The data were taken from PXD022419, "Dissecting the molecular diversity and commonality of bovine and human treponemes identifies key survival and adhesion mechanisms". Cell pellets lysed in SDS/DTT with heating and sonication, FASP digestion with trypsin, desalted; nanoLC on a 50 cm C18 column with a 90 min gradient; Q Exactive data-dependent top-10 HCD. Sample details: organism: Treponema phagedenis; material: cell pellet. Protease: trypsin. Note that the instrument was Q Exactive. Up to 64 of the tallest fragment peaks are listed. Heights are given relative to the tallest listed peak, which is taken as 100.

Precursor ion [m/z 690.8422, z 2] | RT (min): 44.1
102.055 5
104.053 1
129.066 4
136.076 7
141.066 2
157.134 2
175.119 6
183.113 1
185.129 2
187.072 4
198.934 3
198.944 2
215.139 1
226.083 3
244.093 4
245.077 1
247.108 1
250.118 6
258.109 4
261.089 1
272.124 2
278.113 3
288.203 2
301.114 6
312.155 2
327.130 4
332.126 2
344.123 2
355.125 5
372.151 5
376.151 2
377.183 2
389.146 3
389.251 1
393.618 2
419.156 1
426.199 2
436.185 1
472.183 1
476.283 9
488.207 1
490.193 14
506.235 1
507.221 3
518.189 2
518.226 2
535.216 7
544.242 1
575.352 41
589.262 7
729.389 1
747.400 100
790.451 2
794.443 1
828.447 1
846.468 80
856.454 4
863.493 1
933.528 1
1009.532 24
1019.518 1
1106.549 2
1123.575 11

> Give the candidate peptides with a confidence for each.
{"AGENYVGDVSTLR": "high"}

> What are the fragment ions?
747.400  y7
846.468  y8
575.352  y5
1009.532  y9
1123.575  y10
476.283  y4
535.216  b5
136.076  imm(Y)
175.119  y1
250.118  internal NY-CO
301.114  internal GEN
102.055  imm(E)
355.125  b4-NH3
372.151  b4
244.093  internal EN
187.072  internal GE
129.066  b2
258.109  b3
278.113  internal NY
507.221  a5
226.083  internal EN-H2O
377.183  internal NYV
1106.549  y10-NH3
518.189  b5-NH3
272.124  internal VGD
288.203  y2
729.389  y7-H2O
389.251  y3
215.139  internal TL

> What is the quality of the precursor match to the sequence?
Against the calculated m/z of 690.8413, the error is +1.3 ppm.